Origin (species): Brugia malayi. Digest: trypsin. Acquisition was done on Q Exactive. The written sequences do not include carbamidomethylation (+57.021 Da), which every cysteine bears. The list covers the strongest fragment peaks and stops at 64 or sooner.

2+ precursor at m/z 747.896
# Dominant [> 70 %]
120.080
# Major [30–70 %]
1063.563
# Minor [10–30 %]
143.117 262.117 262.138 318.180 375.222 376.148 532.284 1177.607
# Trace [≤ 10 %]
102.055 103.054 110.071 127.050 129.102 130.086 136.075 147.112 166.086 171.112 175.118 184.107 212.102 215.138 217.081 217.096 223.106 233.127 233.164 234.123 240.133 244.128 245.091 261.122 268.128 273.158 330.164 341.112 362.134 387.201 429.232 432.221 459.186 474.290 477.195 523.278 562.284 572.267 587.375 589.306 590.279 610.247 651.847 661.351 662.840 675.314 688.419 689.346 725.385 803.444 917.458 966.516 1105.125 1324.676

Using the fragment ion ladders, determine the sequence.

The 2+ precursor ion, m/z 747.896, has neutral mass 1493.777 Da.

y series, reading in from the C-terminus, initial value water plus a proton (19.018):
y1 147.112: +128.094 = K
y2 262.138: +115.026 = D
y3 375.222: +113.084 = L/I
y4 474.290: +99.068 = V
y5 587.375: +113.085 = L/I
y6 688.419: +101.044 = T
y7 803.444: +115.025 = D
y8 966.516: +163.072 = Y
y9 1063.563: +97.047 = P
y10 1177.607: +114.044 = N
y11 1324.676: +147.069 = F
From the last y ion to the intact peptide (MH+): 170.11 = a gap consistent with A + V, or G + L/I

b series, read from the N-terminus, starting from a proton (1.007):
b2 171.112: +170.105 = a gap consistent with A + V, or G + L/I
b3 318.180: +147.068 = F
b4 432.221: +114.041 = N

The steps fix [gap 170.105]FNPYDTLVLDK, where a mass stands for residues that they leave open. Any L could be I.

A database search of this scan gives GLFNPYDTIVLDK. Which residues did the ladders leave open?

GL accounts for the 170.105 gap (calc. 170.106).
The whole peptide comes to 1493.777 Da, against 1493.777 measured.

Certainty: 99%
Interpreted peaks: y1 147.112 | y2 262.138 | y3 375.222 | y4 474.290 | y5 587.375 | y6 688.419 | y7 803.444 | y8 966.516 | y9 1063.563 | y9^2 532.284 | y10 1177.607 | y10^2 589.306 | y11 1324.676 | y11^2 662.840 | b2 171.112 | b3 318.180 | b4 432.221 | y1-18 129.102 | y1-17 130.086 | y2-18 244.128 | y9-18^2 523.278 | b6-17 675.314 | a2 143.117 | int. NP-28 184.107 | int. NP 212.102 | int. TI 215.138 | int. DT 217.081 | int. PY-28 233.127 | int. FN-28 234.123 | int. PY 261.122 | int. FN 262.117 | int. DTI 330.164 | int. PYD 376.148 | int. DTIV 429.232 | int. PYDT 477.195 | int. PYDTI 590.279 | int. PYDTIV 689.346 | imm(F) 120.080 | imm(Y) 136.075